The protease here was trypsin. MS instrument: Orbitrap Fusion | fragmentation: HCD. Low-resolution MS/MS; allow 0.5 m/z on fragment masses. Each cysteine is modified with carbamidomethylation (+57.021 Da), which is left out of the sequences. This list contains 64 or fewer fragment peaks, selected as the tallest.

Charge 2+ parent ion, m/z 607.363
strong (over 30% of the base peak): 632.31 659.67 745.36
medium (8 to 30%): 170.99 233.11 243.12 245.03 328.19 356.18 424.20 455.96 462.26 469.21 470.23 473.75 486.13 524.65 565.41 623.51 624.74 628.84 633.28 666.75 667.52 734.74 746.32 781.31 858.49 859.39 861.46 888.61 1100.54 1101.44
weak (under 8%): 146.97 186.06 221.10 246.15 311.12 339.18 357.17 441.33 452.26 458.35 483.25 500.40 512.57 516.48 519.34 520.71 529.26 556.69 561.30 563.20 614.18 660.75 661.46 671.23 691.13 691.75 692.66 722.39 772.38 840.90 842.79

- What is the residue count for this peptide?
  The peptide is 12 residues long.

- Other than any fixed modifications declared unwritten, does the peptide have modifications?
  None to report.

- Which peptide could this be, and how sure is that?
  LGGQIIGLSEVK - very high, 99%

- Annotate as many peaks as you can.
  146.97 y1; 170.99 b2; 246.15 y2; 328.19 a4; 339.18 b4-NH3; 356.18 b4; 441.33 a5; 452.26 b5-NH3; 462.26 y4; 469.21 b5; 632.31 y6; 633.28 y6 13C; 745.36 y7; 746.32 y7 13C; 858.49 y8; 1100.54 y11; 1101.44 y11 13C